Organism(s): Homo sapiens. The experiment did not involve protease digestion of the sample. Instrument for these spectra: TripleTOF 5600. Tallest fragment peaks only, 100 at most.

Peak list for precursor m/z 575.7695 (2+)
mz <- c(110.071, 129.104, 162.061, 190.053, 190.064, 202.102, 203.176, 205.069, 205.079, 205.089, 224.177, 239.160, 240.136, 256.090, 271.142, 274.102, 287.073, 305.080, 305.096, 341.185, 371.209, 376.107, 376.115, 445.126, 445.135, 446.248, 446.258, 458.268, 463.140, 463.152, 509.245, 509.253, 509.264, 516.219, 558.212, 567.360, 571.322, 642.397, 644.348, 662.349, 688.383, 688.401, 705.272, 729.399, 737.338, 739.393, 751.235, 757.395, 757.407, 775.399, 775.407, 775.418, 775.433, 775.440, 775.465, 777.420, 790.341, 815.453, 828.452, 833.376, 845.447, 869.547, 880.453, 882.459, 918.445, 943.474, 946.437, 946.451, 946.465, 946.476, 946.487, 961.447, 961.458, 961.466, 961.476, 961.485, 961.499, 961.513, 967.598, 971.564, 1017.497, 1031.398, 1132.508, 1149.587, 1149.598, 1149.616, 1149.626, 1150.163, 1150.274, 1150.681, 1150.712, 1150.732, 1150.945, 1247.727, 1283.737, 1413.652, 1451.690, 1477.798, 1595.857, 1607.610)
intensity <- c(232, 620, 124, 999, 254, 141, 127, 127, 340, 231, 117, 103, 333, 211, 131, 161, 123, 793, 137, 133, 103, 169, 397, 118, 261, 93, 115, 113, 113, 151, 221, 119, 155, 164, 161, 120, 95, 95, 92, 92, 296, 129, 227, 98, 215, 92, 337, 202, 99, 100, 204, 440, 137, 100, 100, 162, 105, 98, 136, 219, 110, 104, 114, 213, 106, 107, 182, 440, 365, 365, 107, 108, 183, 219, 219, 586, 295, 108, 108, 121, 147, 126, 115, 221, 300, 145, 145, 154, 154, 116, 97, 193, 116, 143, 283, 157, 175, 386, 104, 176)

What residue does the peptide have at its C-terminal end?
Residue: aspartate (D).

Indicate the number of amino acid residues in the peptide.
10 residues in total.

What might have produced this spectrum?
(+42.01)-M(+15.99)DASLEKIAD 0.99

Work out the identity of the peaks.
162.061 -> a1; 190.053 -> b1; 205.079 -> y2; 256.090 -> int. DAS-H2O; 274.102 -> int. DAS; 287.073 -> b2-H2O; 305.080 -> b2; 376.115 -> b3; 445.135 -> b4-H2O; 446.258 -> y4; 463.152 -> b4; 509.253 -> b9++; 558.212 -> b5-H2O; 688.383 -> y6; 705.272 -> b6; 757.407 -> y7-H2O; 775.418 -> y7; 828.452 -> y8-H2O; 833.376 -> b7; 882.459 -> b8-CH4SO; 943.474 -> y9-H2O; 946.451 -> b8; 961.485 -> y9; 1017.497 -> b9